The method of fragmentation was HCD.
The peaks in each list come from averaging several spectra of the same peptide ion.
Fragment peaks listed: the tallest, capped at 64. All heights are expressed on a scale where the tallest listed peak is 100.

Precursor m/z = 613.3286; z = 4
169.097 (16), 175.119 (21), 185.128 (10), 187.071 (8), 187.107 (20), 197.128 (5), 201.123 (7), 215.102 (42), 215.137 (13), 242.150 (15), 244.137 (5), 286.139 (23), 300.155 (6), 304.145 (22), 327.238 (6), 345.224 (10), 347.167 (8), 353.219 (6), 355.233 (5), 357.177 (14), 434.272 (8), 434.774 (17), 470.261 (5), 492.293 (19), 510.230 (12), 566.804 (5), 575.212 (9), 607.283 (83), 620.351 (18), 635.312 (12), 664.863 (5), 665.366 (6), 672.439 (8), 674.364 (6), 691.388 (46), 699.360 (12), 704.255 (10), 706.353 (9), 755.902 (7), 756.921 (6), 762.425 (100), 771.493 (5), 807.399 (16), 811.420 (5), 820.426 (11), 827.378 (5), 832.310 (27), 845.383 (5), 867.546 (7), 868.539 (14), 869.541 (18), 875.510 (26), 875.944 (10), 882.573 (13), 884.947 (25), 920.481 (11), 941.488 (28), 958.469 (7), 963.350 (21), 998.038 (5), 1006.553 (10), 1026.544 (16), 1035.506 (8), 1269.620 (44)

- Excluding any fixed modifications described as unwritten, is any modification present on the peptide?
  The answer is no.

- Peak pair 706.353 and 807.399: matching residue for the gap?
  The spacing comes out at 101.046. That corresponds to threonine (T), residue mass 101.048.

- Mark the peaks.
  175.119: y1 +R | 347.167: y3 +GD | 510.230: y4 +Y | 607.283: y5 +P | 304.145: y5++ | 706.353: y6 +V | 807.399: y7 +T | 920.481: y8 +L | 1035.506: y9 +D | 1269.620: y11 +PH | 635.312: y11++ | 699.360: y12++ +K | 755.902: y13++ +I | 820.426: y14++ +E | 884.947: y15++ +E | 941.488: y16++ +L | 998.038: y17++ +L | 1026.544: y18++ +G | 215.102: b2 +VD | 286.139: b3 +A | 811.420: y14-H2O++ | 875.944: y15-H2O++ | 187.107: a2 | 185.128: internal AL | 187.071: internal DA | 197.128: internal VP | 201.123: internal TV | 215.137: internal LT | 242.150: internal ALG | 300.155: internal DAL | 355.233: internal ALGL | 357.177: internal DALG

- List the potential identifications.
    VDALGLLEEIKPHDLTVPYGDR (0.99)